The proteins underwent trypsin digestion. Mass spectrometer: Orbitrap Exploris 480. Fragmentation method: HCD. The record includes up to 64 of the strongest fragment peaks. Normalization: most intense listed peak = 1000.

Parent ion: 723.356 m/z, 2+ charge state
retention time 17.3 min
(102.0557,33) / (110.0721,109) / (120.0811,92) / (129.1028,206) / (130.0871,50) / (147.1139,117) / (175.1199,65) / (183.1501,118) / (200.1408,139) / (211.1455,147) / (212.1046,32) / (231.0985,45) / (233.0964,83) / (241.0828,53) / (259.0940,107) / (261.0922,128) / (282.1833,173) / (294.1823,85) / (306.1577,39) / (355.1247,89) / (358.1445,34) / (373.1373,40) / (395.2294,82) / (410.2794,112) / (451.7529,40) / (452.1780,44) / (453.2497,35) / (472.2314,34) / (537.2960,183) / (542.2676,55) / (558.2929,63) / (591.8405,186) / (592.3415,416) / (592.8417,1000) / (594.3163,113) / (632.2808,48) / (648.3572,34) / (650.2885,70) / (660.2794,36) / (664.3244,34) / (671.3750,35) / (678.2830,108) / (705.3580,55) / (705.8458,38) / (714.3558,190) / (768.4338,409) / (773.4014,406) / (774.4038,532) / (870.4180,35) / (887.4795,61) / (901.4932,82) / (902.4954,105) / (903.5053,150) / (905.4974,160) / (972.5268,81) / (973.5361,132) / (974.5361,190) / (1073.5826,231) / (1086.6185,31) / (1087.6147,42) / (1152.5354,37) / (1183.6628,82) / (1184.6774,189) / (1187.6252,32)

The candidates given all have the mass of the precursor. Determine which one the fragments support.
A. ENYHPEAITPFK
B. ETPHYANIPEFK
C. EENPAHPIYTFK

Answer: C (EENPAHPIYTFK). Matched b and y ion counts: 5 for A, 4 for B and 16 for C.

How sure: probable, 90%
Marked peaks: a1+ = 102.0557, immonium H = 110.0721, immonium F = 120.0811, y1-H2O+ = 129.1028, y1-NH3+ = 130.0871, y1+ = 147.1139, a2+ = 231.0985, b2-H2O+ = 241.0828, b2+ = 259.0940, y2+ = 294.1823, internal PAH = 306.1577, b3-H2O+ = 355.1247, b3+ = 373.1373, y3+ = 395.2294, b4-H2O+ = 452.1780, y7++ = 453.2497, y9++ = 537.2960, y4+ = 558.2929, y10++ = 594.3163, a6+ = 650.2885, b6-H2O+ = 660.2794, y5+ = 671.3750, b6+ = 678.2830, parent-H2O++ = 714.3558, y6+ = 768.4338, b8-H2O+ = 870.4180, y7-H2O+ = 887.4795, y7+ = 905.4974, y9+ = 1073.5826, b10+ = 1152.5354, y10+ = 1187.6252
Probable second peptide in the scan: MEPLAKPAMEAVR (2+, m/z 721.88): y1+ = 175.1199, b2+ = 261.0922, b3+ = 358.1445, b5+ = 542.2676, y7+ = 773.4014, y8+ = 901.4932, y9+ = 972.5268